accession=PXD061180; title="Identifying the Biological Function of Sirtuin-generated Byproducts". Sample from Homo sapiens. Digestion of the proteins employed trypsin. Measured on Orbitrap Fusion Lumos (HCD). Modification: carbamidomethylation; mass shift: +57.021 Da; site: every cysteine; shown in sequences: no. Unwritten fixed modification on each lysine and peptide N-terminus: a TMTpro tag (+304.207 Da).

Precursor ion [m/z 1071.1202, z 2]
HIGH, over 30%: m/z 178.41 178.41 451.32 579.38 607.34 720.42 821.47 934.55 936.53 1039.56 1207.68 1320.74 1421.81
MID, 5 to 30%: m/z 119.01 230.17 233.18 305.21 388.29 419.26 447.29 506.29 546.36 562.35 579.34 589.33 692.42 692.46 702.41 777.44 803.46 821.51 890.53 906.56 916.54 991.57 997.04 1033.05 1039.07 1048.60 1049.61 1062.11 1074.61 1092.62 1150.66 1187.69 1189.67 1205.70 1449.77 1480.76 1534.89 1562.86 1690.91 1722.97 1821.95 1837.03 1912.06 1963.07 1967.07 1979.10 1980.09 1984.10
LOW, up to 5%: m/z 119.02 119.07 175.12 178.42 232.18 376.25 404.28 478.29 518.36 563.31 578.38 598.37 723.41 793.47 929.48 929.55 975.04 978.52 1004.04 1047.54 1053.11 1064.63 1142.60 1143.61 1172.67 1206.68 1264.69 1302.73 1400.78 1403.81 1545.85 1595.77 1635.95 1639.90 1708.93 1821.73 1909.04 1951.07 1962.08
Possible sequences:
  NSTLTIGTIDEIQK | 99%
Mods: only the fixed ones
Calculated mass: 2140.2236 Da
Bonds covered: 12 of 13
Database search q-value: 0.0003
From protein: DNA damage-binding protein 1 (DDB1, Q16531)
Location: 696-709
Taxon: Homo sapiens
Observed mass: 2140.226 Da
Order taken from the database: D10-E11
Fragment ions: tag ion 305.21, b1 419.26, y1 451.32, a2 478.29, b2 506.29, y2-NH3 562.35, a3 579.34, y2 579.38, b3-H2O 589.33, b3 607.34, a4 692.42, y3 692.46, b4-H2O 702.41, b4 720.42, a5 793.47, b5-H2O 803.46, b5 821.47, a6 906.56, b6-H2O 916.54, b6 934.55, y5 936.53, b7 991.57, y6 1049.61, prec-H2O++ 1062.11, a8 1064.63, b8-H2O 1074.61, b8 1092.62, y7 1150.66, b9-H2O 1187.69, y8-H2O 1189.67, b9 1205.70, y8 1207.68, b10-H2O 1302.73, y10-H2O 1403.81, y10 1421.81, b11 1449.77, y11 1534.89, b12 1562.86, y12 1635.95, b13 1690.91, y13 1722.97